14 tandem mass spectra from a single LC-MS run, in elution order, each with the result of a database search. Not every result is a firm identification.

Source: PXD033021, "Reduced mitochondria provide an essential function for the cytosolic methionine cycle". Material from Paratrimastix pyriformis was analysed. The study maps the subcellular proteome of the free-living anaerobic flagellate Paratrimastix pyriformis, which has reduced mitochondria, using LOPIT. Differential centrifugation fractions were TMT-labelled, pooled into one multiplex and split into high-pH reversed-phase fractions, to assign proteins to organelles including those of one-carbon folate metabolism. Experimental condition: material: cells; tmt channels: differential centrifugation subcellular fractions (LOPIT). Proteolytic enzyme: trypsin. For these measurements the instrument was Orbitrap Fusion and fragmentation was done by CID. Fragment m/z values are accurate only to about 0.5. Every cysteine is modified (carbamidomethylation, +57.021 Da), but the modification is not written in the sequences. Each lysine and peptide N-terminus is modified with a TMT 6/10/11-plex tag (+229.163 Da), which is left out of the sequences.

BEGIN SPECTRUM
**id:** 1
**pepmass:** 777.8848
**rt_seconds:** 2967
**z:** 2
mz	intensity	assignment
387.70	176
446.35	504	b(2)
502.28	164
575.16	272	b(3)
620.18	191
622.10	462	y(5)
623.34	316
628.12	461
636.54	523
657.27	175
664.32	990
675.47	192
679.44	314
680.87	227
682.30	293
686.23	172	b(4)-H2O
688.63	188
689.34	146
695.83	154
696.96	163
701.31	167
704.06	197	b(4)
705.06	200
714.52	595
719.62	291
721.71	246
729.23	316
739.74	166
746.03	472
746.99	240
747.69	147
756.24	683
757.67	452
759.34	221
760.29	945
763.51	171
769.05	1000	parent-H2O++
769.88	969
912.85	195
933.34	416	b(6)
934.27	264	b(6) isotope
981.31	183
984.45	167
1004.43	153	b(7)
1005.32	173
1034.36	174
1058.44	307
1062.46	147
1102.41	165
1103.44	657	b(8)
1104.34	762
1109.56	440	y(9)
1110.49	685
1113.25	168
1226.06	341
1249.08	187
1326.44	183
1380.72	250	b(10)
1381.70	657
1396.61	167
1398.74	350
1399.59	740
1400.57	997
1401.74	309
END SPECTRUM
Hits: {"TDEQ[Deamidated]TQAVYNR": "35%", "TDEQTQ[Deamidated]AVYNR": "15%"}
Positional isomers that this scan does not fully resolve.

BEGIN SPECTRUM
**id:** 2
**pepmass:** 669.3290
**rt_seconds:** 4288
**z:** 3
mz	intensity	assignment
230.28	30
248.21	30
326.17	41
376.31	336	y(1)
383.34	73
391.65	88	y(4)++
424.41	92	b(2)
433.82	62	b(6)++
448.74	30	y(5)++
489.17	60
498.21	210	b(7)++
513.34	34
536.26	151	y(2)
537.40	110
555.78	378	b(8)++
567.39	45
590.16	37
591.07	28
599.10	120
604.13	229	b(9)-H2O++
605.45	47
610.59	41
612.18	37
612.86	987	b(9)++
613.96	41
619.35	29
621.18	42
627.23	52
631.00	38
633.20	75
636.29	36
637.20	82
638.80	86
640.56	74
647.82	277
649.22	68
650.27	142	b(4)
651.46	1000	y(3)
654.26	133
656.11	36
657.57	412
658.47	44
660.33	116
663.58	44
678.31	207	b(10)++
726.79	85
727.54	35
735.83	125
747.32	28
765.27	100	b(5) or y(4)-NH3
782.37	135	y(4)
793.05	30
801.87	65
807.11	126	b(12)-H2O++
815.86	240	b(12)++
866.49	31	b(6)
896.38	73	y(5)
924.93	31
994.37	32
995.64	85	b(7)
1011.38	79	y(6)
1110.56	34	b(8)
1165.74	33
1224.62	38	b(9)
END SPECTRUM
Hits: {"GHLLDTEDNMN[Deamidated]CK": "99%"}
Chemical formula: C77[13C]8H138N20[15N]2O29S2; Intensity explained: 63%; Backbone bonds with an ion: 9 of 12; Species: Paratrimastix pyriformis

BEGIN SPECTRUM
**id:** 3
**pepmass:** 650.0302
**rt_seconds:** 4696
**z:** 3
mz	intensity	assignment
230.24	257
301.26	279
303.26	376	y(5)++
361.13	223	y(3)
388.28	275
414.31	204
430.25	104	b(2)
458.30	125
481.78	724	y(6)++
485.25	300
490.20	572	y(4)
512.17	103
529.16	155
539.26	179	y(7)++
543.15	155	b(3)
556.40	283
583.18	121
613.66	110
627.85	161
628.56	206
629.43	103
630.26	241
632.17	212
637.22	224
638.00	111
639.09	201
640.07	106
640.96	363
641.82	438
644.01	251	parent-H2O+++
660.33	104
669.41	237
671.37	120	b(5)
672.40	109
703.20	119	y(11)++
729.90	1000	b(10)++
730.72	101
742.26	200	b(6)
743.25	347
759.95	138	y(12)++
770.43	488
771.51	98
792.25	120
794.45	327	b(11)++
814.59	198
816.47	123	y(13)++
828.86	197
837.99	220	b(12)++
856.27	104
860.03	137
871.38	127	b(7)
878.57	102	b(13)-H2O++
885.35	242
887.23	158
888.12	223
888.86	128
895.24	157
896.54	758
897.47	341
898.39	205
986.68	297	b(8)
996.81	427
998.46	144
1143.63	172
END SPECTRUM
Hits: {"SLLGAAEDKDESVR": "99%"}
Chemical formula: C77[13C]8H144N20[15N]2O29; Intensity explained: 35%; Backbone bonds with an ion: 11 of 13; Species: Paratrimastix pyriformis

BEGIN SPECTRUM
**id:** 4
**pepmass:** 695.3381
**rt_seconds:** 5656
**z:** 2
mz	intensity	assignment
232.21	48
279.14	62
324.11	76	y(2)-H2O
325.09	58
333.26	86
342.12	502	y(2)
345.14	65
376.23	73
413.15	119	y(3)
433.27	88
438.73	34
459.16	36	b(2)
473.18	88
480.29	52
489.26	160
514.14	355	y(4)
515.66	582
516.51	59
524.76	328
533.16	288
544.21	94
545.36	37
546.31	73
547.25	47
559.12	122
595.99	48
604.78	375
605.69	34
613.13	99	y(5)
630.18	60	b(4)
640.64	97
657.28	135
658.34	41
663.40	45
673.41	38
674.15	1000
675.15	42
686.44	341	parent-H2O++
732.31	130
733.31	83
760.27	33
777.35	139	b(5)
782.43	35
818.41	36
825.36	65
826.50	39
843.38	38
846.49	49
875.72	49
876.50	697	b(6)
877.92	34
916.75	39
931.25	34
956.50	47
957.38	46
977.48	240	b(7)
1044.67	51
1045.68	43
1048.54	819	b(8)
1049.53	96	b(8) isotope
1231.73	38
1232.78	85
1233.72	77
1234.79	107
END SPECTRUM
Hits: {"TQGNFVTACY": "99%"}
Chemical formula: C58[13C]4H93N14[15N]O19S; Intensity explained: 40%; Backbone bonds with an ion: 6 of 9; Species: Paratrimastix pyriformis

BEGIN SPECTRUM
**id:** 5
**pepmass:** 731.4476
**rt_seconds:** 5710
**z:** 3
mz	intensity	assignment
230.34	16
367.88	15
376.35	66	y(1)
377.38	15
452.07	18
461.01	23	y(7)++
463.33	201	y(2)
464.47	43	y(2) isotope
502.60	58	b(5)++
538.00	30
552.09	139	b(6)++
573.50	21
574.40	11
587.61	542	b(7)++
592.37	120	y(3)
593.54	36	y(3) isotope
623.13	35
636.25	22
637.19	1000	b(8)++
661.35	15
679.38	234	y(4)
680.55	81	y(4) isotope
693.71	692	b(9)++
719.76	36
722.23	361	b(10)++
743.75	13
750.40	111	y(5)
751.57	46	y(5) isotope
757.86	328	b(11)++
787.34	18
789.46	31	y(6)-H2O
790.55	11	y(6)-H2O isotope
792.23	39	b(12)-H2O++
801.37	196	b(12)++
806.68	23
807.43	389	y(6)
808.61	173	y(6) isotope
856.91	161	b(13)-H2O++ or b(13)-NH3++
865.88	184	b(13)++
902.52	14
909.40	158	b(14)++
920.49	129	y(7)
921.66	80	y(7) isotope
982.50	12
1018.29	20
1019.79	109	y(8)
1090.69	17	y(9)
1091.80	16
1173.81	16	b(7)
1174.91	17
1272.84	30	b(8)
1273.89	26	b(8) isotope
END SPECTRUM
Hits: {"FKPATVAVIGASESK": "99%"}
Chemical formula: C92[13C]12H173N20[15N]3O27; Intensity explained: 94%; Backbone bonds with an ion: 10 of 14; Species: Paratrimastix pyriformis

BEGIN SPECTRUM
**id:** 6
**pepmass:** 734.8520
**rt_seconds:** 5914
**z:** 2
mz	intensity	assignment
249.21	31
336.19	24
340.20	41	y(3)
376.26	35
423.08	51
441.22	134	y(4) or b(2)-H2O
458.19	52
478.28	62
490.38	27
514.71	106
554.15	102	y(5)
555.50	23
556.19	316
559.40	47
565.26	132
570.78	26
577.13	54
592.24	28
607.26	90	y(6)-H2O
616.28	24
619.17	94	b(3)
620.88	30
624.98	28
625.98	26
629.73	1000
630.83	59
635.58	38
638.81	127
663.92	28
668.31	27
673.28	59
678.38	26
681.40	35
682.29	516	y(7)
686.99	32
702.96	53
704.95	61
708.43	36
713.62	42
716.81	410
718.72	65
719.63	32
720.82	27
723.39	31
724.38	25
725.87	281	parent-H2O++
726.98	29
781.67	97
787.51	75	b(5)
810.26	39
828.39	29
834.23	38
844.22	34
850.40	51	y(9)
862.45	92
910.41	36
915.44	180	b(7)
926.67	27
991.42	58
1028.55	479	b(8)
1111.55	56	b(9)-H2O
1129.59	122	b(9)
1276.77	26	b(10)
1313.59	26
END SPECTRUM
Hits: {"N[Deamidated]NCPAGAITFSS": "65%", "NN[Deamidated]CPAGAITFSS": "30%"}
Positional isomers that this scan does not fully resolve.
Species: Paratrimastix pyriformis

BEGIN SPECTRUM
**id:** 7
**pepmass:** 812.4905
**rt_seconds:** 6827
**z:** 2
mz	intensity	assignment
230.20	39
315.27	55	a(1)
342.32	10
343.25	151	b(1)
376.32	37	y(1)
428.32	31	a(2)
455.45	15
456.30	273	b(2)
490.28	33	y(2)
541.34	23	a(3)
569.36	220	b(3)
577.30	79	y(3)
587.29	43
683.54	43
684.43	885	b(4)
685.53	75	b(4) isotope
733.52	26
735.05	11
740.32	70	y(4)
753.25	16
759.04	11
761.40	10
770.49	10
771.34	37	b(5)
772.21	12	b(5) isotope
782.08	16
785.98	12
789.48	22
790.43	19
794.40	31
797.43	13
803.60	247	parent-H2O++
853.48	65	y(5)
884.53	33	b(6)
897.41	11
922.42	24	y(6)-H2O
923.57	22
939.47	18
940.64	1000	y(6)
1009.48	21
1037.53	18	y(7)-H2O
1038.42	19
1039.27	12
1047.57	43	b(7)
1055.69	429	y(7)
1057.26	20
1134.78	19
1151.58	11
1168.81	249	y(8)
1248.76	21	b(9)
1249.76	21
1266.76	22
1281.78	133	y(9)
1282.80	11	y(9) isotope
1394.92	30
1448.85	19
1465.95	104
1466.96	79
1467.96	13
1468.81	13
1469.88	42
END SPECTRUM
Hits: {"LIIN[Deamidated]SLYSNK": "99%"}
Chemical formula: C69[13C]8H128N14[15N]2O21; Intensity explained: 83%; Backbone bonds with an ion: 9 of 9; Species: Paratrimastix pyriformis

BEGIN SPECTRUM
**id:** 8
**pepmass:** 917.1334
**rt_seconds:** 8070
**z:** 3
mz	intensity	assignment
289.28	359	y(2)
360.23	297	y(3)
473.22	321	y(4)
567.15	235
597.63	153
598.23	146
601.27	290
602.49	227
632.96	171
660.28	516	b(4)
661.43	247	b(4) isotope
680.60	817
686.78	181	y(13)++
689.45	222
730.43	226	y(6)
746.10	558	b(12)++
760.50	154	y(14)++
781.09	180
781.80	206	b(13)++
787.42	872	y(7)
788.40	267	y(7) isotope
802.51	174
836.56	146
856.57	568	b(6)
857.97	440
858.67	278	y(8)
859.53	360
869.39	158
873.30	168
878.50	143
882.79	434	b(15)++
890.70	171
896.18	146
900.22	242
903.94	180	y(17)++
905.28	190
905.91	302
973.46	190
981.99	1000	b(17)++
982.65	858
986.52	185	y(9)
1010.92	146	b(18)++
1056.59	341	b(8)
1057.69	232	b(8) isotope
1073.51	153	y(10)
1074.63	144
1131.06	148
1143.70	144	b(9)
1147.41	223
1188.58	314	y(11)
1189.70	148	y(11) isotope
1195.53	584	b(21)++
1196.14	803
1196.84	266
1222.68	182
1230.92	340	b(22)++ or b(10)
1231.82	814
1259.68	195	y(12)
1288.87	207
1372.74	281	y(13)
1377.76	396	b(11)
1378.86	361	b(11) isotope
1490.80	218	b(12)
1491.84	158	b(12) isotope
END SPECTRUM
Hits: {"EEATPVSLSSFLADSQAGQQ[Deamidated]LANR": "55%", "EEATPVSLSSFLADSQAGQ[Deamidated]QLANR": "45%"}
Positional isomers that this scan does not fully resolve.
Species: Paratrimastix pyriformis

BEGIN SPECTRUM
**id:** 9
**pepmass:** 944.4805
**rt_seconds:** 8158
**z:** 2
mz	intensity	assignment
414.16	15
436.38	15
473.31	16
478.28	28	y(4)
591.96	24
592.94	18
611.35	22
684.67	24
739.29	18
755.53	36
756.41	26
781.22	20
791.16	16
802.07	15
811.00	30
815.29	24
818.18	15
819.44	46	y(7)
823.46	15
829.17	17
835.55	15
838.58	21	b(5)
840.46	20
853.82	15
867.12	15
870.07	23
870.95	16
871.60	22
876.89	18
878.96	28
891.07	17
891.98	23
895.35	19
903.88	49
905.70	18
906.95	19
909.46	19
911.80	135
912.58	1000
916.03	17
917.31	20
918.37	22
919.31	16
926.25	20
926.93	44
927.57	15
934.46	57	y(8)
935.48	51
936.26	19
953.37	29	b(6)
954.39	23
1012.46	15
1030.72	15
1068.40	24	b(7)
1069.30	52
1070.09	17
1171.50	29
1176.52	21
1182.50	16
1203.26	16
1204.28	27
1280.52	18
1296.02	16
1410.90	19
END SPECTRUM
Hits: {"SFQFVDDLVEGM[Oxidation]VR at M+1": "65%"}

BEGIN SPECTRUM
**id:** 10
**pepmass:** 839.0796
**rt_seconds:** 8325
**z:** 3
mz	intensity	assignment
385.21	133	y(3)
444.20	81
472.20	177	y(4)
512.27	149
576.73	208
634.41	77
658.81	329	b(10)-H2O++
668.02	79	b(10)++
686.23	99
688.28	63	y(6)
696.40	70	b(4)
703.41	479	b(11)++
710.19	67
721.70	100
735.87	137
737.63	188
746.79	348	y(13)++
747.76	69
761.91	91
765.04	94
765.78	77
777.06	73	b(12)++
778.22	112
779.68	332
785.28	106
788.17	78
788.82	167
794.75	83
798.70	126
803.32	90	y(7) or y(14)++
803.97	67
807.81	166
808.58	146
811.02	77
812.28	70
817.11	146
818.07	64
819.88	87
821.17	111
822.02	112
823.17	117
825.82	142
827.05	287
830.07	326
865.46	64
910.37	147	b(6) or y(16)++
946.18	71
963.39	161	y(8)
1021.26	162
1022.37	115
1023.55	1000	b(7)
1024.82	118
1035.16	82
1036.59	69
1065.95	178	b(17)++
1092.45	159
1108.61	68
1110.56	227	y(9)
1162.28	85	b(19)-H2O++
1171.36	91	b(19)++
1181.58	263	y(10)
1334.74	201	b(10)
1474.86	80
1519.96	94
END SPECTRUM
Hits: {"ESSYVN[Deamidated]IPTIAFCDTDSPLR": "95%"}
Chemical formula: C107[13C]4H172N25[15N]O38S; Intensity explained: 44%; Backbone bonds with an ion: 9 of 19; Species: Paratrimastix pyriformis

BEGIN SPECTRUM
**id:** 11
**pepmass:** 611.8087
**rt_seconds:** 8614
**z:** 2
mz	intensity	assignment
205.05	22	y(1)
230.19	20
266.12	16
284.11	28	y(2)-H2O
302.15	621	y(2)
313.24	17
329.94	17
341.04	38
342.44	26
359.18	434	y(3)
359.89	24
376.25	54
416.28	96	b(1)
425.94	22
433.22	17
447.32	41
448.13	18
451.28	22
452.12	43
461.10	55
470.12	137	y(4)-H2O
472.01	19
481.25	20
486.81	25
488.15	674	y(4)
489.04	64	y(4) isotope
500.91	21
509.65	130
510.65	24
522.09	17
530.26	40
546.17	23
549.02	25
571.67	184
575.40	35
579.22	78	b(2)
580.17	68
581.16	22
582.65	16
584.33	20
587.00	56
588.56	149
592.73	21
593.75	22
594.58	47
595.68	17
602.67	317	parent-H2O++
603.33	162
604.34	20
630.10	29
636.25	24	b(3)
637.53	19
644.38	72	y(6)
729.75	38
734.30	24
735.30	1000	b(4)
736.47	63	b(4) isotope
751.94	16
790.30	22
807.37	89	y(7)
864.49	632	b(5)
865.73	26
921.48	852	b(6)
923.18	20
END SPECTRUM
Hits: {"WYGVEGPW": "99%"}
Chemical formula: C58[13C]4H80N11[15N]O14; Intensity explained: 74%; Backbone bonds with an ion: 7 of 7; Species: Paratrimastix pyriformis

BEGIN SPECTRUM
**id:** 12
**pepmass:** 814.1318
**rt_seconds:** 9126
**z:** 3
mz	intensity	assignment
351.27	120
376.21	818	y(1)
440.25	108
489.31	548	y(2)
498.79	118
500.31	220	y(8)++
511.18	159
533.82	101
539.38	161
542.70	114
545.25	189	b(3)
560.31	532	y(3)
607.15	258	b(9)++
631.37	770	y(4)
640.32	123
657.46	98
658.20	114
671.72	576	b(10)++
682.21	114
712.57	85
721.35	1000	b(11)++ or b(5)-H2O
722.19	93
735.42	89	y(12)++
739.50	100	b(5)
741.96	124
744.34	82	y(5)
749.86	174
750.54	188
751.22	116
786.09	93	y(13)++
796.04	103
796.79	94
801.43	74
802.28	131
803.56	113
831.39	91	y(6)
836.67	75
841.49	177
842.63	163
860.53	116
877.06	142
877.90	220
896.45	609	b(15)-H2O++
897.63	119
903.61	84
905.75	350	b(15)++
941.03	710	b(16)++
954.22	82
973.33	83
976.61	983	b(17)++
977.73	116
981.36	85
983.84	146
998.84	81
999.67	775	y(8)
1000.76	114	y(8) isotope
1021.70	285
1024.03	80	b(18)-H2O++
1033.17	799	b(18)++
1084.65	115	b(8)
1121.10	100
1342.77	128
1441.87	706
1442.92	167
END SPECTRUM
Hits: {"SLDPPMTLEEVPASIAALK": "99%"}
Chemical formula: C104[13C]8H188N22[15N]2O33S; Intensity explained: 63%; Backbone bonds with an ion: 14 of 18; Species: Paratrimastix pyriformis

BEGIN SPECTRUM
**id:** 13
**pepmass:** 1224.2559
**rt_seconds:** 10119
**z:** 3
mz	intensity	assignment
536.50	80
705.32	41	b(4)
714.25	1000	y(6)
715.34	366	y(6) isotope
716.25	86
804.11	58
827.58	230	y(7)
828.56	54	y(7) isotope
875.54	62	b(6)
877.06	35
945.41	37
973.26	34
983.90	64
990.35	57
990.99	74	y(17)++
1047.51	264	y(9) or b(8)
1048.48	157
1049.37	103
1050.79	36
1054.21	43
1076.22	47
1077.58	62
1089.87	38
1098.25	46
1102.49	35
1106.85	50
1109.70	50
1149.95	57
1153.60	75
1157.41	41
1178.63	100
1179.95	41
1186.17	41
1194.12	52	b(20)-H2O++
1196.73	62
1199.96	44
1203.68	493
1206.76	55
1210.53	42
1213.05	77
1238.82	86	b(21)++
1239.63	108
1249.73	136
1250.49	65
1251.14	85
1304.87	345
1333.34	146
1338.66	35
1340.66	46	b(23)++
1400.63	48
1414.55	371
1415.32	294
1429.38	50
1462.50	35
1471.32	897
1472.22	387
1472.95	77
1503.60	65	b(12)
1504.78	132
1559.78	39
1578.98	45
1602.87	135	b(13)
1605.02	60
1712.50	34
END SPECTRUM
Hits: {"EEGCVATANWGVVSCLDDLVAM[Oxidation]GYIPQQEGR at M+1": "85%"}
Chemical formula: C153[13C]4H246N41[15N]O53S3; Intensity explained: 31%; Backbone bonds with an ion: 9 of 30; Species: Paratrimastix pyriformis

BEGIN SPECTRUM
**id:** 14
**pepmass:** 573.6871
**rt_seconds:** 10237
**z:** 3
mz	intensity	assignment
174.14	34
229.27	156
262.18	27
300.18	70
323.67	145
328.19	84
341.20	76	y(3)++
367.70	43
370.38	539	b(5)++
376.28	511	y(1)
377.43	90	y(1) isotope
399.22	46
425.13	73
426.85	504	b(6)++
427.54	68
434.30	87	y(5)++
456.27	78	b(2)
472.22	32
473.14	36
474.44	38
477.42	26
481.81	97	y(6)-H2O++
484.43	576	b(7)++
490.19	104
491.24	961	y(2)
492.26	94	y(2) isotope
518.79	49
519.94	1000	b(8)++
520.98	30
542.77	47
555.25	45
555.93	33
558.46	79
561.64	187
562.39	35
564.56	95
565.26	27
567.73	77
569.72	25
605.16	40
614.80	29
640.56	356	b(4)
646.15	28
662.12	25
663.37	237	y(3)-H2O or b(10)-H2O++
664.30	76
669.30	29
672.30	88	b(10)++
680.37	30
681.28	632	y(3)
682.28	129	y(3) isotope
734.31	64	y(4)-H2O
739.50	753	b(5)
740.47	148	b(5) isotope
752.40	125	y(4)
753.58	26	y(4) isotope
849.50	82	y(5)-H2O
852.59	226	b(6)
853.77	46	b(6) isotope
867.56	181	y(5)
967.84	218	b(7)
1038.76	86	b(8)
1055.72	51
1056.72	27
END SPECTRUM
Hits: {"LLLAVLDAW[Trp->Kynurenin]DK": "90%"}
Chemical formula: C75[13C]8H137N15[15N]2O21; Intensity explained: 80%; Backbone bonds with an ion: 8 of 10; Species: Paratrimastix pyriformis